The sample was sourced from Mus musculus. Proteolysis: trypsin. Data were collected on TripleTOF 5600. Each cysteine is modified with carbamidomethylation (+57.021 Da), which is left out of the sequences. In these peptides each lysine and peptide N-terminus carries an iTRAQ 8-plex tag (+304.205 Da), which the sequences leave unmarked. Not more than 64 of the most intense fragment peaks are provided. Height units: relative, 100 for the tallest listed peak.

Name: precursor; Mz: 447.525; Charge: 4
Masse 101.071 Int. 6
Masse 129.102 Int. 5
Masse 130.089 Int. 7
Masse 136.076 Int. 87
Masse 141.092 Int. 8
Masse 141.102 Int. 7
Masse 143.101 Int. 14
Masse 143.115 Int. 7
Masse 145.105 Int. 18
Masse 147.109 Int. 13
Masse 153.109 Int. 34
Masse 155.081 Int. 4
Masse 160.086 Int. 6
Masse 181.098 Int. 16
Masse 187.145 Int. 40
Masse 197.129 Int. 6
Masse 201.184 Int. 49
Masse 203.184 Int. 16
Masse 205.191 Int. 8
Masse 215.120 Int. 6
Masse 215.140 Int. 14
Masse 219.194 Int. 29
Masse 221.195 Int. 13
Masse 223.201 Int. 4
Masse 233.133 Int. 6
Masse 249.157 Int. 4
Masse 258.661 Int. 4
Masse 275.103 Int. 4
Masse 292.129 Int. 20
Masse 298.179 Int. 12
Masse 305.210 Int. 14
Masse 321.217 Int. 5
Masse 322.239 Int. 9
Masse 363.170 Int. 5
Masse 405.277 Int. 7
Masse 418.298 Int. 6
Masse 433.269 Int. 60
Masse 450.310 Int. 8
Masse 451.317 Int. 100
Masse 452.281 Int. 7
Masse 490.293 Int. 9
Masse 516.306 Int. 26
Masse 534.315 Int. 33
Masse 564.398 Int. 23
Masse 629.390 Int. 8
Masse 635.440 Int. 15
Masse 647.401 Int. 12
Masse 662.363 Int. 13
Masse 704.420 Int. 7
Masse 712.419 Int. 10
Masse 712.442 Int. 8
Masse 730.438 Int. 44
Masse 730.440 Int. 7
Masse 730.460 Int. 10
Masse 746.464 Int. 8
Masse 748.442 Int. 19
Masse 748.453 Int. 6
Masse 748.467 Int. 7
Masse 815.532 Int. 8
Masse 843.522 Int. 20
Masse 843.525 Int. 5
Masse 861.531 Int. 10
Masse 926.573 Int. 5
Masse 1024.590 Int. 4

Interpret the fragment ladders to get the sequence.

With m/z 447.525 and charge 4+, the precursor has a neutral mass of 1786.071 Da.

The y series is read from the C-terminus and starts from water plus a proton (19.018):
y1 451.317: +432.299 = K(+304.21)
y2 564.398: +113.081 = L/I
y3 635.440: +71.042 = A
y5 926.573: +291.133 = a gap consistent with Q + Y
The whole peptide (MH+) lies 860.51 above the last y ion, matching an unresolved gap

b-ion ladder, read starting at the N-terminus, from a single proton (1.007):
b1 433.269: +432.262 = Q with the terminal +304.21
b2 534.315: +101.046 = T
b3 647.401: +113.086 = L/I
b4 748.453: +101.052 = T
b5 861.531: +113.078 = L/I
b6 1024.590: +163.059 = Y

Given the precursor mass, the b ion at 1024.590 and the y ion at 635.440 break bonds that are 128.06 apart: Q

The peptide assignment is QTLTIYQALK, for which the calculated mass is 1786.081 Da. The masses do not tell L from I, so that choice is not read from the ladders.

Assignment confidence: 99%
Assignments: {"101.071": "Q immonium", "136.076": "Y immonium", "187.145": "TL-CO internal", "197.129": "TL-H2O internal", "215.140": "TL internal", "292.129": "YQ internal", "305.210": "cleaved tag", "405.277": "a1+", "433.269": "b1+", "451.317": "y1+", "516.306": "b2-H2O+", "534.315": "b2+", "564.398": "y2+", "629.390": "b3-H2O+", "635.440": "y3+", "647.401": "b3+", "730.440": "b4-H2O+", "746.464": "y4-NH3+", "748.453": "b4+", "843.525": "b5-H2O+", "861.531": "b5+", "926.573": "y5+", "1024.590": "b6+"}